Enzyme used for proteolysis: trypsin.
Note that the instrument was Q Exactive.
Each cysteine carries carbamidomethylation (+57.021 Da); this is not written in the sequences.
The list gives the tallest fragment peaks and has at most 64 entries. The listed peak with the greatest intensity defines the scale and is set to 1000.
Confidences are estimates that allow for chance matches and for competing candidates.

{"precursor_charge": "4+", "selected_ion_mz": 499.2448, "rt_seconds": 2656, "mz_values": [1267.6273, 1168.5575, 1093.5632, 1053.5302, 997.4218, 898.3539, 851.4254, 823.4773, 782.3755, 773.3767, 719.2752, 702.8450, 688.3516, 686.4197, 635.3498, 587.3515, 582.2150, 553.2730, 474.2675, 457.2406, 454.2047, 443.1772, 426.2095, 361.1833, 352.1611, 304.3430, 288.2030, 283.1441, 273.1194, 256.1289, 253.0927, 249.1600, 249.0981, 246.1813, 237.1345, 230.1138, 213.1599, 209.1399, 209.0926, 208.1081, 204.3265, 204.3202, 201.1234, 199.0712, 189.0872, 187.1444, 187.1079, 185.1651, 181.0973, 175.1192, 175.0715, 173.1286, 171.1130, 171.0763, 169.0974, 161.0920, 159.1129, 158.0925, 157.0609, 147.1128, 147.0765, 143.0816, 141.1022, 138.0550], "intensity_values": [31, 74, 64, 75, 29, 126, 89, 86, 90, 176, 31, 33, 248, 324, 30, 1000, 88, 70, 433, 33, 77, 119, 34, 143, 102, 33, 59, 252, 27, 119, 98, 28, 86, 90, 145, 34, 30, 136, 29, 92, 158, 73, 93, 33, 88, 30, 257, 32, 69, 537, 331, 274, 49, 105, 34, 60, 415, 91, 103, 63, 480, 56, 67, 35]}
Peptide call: SSVSTQHVDDDHVILADR [99%]
Theoretical neutral mass: 1992.9501 Da | Intensity explained: 67% | Cleavages seen: 11 of 17 | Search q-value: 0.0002 | Stretches of unproven order: V3-Q6, A16-D17
Labelled peaks:
147.0765	a2
157.0609	b2-18
158.0925	y1-17
159.1129	int(SV-28)
161.0920	int(ST-28)
169.0974	int(SV-18)
171.0763	int(ST-18)
175.0715	b2
175.1192	y1
181.0973	y3(2+)
185.1651	int(VI-28)
187.1079	int(SV)
189.0872	int(ST)
209.1399	int(HV-28)
213.1599	int(VI)
230.1138	int(TQ)
237.1345	int(HV)
253.0927	int(DH)
256.1289	b3-18
273.1194	y2-17
352.1611	int(HVD)
361.1833	y3
454.2047	int(STQH)
457.2406	y4-17
474.2675	y4
587.3515	y5
686.4197	y6
702.8450	y12(2+)
823.4773	y7
1053.5302	y9
1168.5575	y10
1267.6273	y11